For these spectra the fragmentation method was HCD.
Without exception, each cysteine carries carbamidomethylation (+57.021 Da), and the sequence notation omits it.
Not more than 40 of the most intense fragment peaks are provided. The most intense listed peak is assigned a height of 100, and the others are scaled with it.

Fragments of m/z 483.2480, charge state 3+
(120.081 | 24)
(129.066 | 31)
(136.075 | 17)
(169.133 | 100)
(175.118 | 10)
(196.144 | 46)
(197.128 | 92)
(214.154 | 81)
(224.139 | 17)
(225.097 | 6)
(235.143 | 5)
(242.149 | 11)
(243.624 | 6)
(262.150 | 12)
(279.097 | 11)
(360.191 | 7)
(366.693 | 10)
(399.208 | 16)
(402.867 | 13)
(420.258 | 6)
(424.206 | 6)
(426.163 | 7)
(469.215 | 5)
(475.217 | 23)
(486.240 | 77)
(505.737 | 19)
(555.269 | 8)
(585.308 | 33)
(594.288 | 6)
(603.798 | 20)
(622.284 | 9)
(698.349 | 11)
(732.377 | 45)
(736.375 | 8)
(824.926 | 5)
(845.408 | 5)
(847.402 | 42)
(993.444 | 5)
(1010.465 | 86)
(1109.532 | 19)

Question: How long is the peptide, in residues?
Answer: Peptide length = 12 residues.

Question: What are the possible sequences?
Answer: QIPVYDFVSHSR [0.99]

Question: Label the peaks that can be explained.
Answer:
120.081,Imm-F
136.075,Imm-Y
169.133,internal PV-CO
175.118,y1
197.128,internal PV
214.154,a2
224.139,b2-H2O
225.097,internal SH
242.149,b2
243.624,y4 2+
262.150,y2
279.097,internal YD
360.191,internal PVY
366.693,y6 2+
399.208,y3
402.867,y10 3+
420.258,b4-H2O
424.206,y7 2+
426.163,internal YDF
469.215,y4-NH3
475.217,internal PVYD
486.240,y4
505.737,y8 2+
555.269,y9 2+
585.308,y5
603.798,y10 2+
622.284,internal PVYDF
698.349,b6-H2O
732.377,y6
845.408,b7-H2O
847.402,y7
993.444,y8-NH3
1010.465,y8
1109.532,y9